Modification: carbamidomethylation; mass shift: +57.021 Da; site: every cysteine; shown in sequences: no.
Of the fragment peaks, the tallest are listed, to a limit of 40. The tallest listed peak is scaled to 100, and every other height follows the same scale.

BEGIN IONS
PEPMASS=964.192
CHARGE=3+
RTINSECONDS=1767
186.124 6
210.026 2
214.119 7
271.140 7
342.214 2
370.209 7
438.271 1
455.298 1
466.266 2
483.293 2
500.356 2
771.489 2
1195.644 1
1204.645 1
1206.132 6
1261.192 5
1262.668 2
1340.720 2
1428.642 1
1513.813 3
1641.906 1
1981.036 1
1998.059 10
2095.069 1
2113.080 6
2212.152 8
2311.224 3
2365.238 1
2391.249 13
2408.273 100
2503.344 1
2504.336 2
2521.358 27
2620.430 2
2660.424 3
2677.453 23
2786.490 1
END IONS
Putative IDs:
#1 NVGVLPVVDNNQKPCGIVTDRDIVLR: firm
Modified residues: only the fixed ones; Molecular formula: C124H212N38O39S; Calculated mass: 2889.5495 Da; Measured neutral mass: 2889.554 Da; Order taken from the database: N1-V2, N10-Q12, P14-D20, R21-D22, I23-R26
Identified fragments:
- 2408.273: y21
- 2521.358: y22
- 2677.453: y24
- 1998.059: y17
- 2212.152: y19
- 370.209: b4
- 271.140: b3
- 214.119: b2
- 2113.080: y18
- 186.124: a2
- 1261.192: y22^2+
- 1513.813: y13
- 2311.224: y20
- 2660.424: y24-NH3
- 342.214: a4
- 2504.336: y22-H2O M+1
- 771.489: y6
- 2620.430: y23
- 483.293: b5
- 500.356: y4
- 466.266: b5-NH3
- 1981.036: y17-NH3
- 1204.645: y21^2+
- 455.298: a5
- 1641.906: y14
- 2095.069: y18-H2O
- 2503.344: y22-H2O
- 1195.644: y21-H2O^2+

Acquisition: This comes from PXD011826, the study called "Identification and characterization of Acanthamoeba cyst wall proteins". Sample species: Acanthamoeba castellanii str. Neff. Proteomic identification of cyst wall proteins of Acanthamoeba castellanii from purified mature cyst walls. Biological replicates were digested in solution or in gel with trypsin or chymotrypsin and analysed by LC-MS/MS to identify lectin families. Cysts bead-beaten, cyst walls purified on Percoll gradient and membrane filtration, reduced, alkylated, trypsin or chymotrypsin digestion; C18 nanoUPLC, 2-40% ACN gradient 40 or 90 min, Q Exactive or Q Exactive HF, data-dependent. Recorded for this sample: strain: Neff; material: purified mature cyst walls. The proteins had been digested by trypsin.